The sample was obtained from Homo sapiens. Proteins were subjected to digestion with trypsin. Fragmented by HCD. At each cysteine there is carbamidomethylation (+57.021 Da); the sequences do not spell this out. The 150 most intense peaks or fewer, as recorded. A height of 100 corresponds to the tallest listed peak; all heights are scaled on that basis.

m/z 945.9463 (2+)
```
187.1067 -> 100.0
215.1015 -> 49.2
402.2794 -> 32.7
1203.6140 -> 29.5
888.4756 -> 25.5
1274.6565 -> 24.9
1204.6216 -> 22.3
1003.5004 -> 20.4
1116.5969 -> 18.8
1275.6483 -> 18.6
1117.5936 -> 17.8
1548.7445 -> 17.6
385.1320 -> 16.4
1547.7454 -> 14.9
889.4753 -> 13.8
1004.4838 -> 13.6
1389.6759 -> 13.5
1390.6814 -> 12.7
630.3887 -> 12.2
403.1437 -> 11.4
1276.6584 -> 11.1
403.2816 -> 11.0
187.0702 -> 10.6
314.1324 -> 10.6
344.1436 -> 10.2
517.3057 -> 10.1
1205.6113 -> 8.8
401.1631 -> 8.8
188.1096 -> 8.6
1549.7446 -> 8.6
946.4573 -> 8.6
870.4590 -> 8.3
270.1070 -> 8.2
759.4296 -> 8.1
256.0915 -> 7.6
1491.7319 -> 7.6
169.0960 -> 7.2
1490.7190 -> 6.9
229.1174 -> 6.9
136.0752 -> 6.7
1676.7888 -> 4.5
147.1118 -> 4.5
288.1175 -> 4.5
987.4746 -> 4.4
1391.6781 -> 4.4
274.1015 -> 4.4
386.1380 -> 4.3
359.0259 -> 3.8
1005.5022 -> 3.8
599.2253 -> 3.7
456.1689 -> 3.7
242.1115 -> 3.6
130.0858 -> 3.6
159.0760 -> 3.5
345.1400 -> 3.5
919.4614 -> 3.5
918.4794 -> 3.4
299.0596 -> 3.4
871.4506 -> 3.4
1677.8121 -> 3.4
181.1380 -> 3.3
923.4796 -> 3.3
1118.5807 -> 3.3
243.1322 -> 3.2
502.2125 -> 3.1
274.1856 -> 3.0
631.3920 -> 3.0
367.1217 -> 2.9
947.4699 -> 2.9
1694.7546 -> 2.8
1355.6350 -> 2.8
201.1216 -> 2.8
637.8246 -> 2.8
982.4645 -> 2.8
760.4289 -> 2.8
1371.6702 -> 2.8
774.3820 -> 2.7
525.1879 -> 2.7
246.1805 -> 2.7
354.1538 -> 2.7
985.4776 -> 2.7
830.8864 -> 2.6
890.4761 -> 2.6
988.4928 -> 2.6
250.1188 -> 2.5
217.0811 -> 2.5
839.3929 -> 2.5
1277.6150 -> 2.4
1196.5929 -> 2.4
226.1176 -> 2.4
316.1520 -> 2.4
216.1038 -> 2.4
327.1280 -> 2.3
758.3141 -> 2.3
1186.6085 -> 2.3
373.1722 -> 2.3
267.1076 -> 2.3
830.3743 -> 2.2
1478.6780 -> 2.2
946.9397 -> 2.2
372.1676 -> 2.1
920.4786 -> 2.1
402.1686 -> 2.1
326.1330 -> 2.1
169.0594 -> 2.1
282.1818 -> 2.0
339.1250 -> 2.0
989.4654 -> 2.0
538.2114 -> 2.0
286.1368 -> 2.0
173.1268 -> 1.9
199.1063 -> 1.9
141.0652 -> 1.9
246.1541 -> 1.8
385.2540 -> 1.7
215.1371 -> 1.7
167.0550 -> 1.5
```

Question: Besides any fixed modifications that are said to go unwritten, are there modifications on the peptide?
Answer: Yes. What should be reported: deamidation on Q3.

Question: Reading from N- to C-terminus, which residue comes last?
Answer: Lysine [K].

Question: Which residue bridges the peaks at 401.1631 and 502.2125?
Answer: Difference 101.0494, in line with threonine (T) (residue mass 101.0477).

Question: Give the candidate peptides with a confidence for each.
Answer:
1) DVQ(deam)GTDASLDEELDRVK, 0.99

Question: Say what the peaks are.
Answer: 130.0858 (y1-NH3) | 141.0652 (int GT-H2O) | 147.1118 (y1) | 159.0760 (int GT) | 173.1268 (int SL-CO) | 187.0702 (int Q(deam)G) | 187.1067 (a2) | 188.1096 (a2 M+1) | 201.1216 (int SL) | 215.1015 (b2) | 215.1371 (int EL-CO) | 216.1038 (b2 M+1) | 217.0811 (int TD) | 229.1174 (int VQ(deam)) | 243.1322 (int EL) | 246.1805 (y2) | 256.0915 (int GTD-H2O) | 270.1070 (int Q(deam)GT-H2O) | 274.1015 (int GTD) | 286.1368 (int VQ(deam)G) | 288.1175 (int Q(deam)GT) | 316.1520 (a3) | 326.1330 (b3-H2O) | 344.1436 (b3) | 345.1400 (int GTDA) | 373.1722 (a4) | 385.2540 (y3-NH3) | 401.1631 (b4) | 402.1686 (b4 M+1) | 402.2794 (y3) | 403.1437 (int Q(deam)GTD) | 403.2816 (y3 M+1) | 502.2125 (b5) | 517.3057 (y4) | 599.2253 (b6-H2O) | 630.3887 (y5) | 631.3920 (y5 M+1) | 637.8246 (y11++) | 759.4296 (y6) | 760.4289 (y6 M+1) | 774.3820 (y14++) | 870.4590 (y7-H2O) | 871.4506 (y7-NH3) | 888.4756 (y7) | 889.4753 (y7 M+1) | 890.4761 (y7 M+2) | 1003.5004 (y8) | 1203.6140 (y10) | 1204.6216 (y10 M+1) | 1274.6565 (y11) | 1371.6702 (y12-H2O) | 1389.6759 (y12) | 1390.6814 (y12 M+1) | 1391.6781 (y12 M+2) | 1490.7190 (y13) | 1491.7319 (y13 M+1) | 1547.7454 (y14) | 1548.7445 (y14 M+1) | 1549.7446 (y14 M+2) | 1676.7888 (y15)

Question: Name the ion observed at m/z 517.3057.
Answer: m/z 517.3057 represents y4, namely the last 4 residues (DRVK), charge 1+.

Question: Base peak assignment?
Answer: The signal at m/z 187.1067 is annotated a2: the first 2 residues (DV), charge 1+, minus CO.